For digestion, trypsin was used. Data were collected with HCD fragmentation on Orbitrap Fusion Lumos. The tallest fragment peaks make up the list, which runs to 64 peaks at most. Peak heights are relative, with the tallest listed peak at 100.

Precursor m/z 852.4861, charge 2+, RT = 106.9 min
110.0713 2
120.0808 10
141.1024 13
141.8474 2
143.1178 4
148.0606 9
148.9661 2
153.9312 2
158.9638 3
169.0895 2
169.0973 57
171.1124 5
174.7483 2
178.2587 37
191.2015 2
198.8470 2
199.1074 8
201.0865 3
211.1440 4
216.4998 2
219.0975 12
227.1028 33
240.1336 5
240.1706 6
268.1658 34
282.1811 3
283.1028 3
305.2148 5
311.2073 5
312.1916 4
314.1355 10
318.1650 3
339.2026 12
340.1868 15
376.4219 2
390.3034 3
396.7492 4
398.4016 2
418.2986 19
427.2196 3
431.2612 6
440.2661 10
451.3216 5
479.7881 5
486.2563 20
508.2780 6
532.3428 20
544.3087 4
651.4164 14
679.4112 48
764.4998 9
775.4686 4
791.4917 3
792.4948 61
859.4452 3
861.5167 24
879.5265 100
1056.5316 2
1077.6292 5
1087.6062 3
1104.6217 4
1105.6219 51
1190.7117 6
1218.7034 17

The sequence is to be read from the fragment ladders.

The uncharged mass of the precursor at m/z 852.4861 (2+) is 1702.958 Da.

We read the y series from the C-terminus, starting from water plus a proton (19.018):
y1 148.0606: +129.0428 = E
y2 219.0975: +71.0369 = A
y3 318.1650: +99.0675 = V
y5 486.2563: +168.0913 = a gap that may be A + P (this step gives no order)
Beyond the last y ion, up to the whole peptide (MH+): 1217.71 = a gap (residues unknown)

Starting from a proton (1.007), the b series reads from the N-terminus:
b1 418.2986: +417.2913 = L/I with the terminal +304.21
b2 532.3428: +114.0442 = N
b3 679.4112: +147.0684 = F
b4 792.4948: +113.0836 = L/I
b5 879.5265: +87.0317 = S
b7 1105.6219: +226.0954 = a gap that may be E + P (this step gives no order)
b8 1218.7034: +113.0815 = L/I

So far the sequence reads [TMTpro]-LNFLS[226.0954 Da]L[168.0913 Da]VAE, with masses in place of the unread parts. L is written for L/I.

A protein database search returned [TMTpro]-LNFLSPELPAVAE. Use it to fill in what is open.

Gap 226.0954 -> PE (226.095)
Gap 168.0913 -> PA (168.090)
The whole peptide comes to 1702.947 Da, against 1702.958 measured.

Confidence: near certain, 99%
Marked peaks: 148.0606: y1; 219.0975: y2; 318.1650: y3; 486.2563: y5; 418.2986: b1; 532.3428: b2; 679.4112: b3; 792.4948: b4; 879.5265: b5; 1105.6219: b7; 1218.7034: b8; 201.0865: y2-H2O; 775.4686: b4-NH3; 861.5167: b5-H2O; 1087.6062: b7-H2O; 390.3034: a1; 651.4164: a3; 764.4998: a4; 1077.6292: a7; 1190.7117: a8; 141.1024: internal-PA-CO; 143.1178: internal-AV-CO; 169.0973: internal-PA; 171.1124: internal-AV; 199.1074: internal-PE-CO; 211.1440: internal-LP; 227.1028: internal-PE; 268.1658: internal-PAV; 282.1811: internal-LPA; 314.1355: internal-SPE; 339.2026: internal-PAVA; 340.1868: internal-PEL; 427.2196: internal-LSPE; 508.2780: internal-PELPA; 120.0808: Imm-F; 305.2148: tag ion